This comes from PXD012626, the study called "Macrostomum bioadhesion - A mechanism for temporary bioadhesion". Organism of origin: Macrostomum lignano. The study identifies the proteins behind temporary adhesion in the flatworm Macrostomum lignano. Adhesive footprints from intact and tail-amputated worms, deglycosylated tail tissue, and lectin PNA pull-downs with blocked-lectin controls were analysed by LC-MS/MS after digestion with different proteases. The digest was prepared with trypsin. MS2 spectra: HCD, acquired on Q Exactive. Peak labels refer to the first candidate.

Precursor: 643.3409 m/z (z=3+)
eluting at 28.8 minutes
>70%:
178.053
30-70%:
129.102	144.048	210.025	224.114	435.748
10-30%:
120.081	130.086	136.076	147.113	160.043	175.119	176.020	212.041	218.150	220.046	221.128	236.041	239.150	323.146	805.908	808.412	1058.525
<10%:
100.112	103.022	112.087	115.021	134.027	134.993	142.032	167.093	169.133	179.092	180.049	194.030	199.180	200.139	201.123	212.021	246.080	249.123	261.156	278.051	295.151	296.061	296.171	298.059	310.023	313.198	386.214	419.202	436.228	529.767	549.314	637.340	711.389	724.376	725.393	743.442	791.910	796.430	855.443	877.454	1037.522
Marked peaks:
112.09,imm. R-NH3
120.08,imm. F
129.10,a(1)
175.12,y(1)
296.17,b(2)-NH3
313.20,b(2)
386.21,y(3)
435.75,y(8)(2+)
529.77,b(9)(2+)
637.34,prec-H2O(3+)
711.39,y(6)-NH3
725.39,b(6)
796.43,b(7)
808.41,y(15)(2+)
877.45,b(16)(2+)
1058.53,b(9)
Suggested sequence: [Carbamidomethyl]-VRPVSEAFDAASVRPNR
Estimated confidence: outside chance, 35%
Alternative assignments: something unlisted (favoured, 65%)
Observed mass: 1927.001 Da